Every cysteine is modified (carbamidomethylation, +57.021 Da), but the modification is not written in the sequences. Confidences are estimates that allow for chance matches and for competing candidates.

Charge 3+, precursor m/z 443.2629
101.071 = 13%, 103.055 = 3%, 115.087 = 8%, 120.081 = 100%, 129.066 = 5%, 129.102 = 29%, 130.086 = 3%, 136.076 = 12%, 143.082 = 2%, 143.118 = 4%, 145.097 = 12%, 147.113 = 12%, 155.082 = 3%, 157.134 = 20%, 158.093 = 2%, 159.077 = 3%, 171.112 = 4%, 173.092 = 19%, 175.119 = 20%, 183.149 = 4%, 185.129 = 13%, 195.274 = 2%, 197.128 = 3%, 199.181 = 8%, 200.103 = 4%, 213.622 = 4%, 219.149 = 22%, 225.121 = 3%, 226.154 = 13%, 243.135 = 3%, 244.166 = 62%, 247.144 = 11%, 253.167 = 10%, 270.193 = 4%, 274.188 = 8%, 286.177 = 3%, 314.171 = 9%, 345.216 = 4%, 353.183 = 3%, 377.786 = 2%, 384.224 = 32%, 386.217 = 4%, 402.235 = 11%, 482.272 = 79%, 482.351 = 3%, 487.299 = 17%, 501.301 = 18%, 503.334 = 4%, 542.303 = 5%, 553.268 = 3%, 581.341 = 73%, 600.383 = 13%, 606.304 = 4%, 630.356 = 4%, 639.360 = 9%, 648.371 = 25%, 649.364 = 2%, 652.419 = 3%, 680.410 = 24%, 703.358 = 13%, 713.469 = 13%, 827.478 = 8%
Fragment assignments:
y1 +K 147.113
y2 +P 244.166
y3 +T 345.216
y4 +G 402.235
y5 +V 501.301
y6 +F 648.371
b2 +LR 270.193
b4 +PD 482.272
b5 +V 581.341
b6 +V 680.410
b7 +F 827.478
y1-H2O 129.102
y1-NH3 130.086
y2-H2O 226.154
y4-H2O 384.224
y6-H2O 630.356
b2-NH3 253.167
b3-H2O^2+ 175.119
a6 652.419
int GT 159.077
int VF-CO 219.149
int VF 247.144
int DVV 314.171
imm. F 120.081
Suggested sequence: LRPDVVFVGTPK, probability 0.99
Modified residues: none | Explained intensity: 69% | Stretches of unproven order: L1-R2, P3-D4

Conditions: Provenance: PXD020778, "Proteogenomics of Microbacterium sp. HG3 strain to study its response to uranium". The analysed material came from Microbacterium sp. Sample conditions: strain: HG3. Peptides were produced with trypsin as the protease. What were the spectra measured on? Q Exactive HF.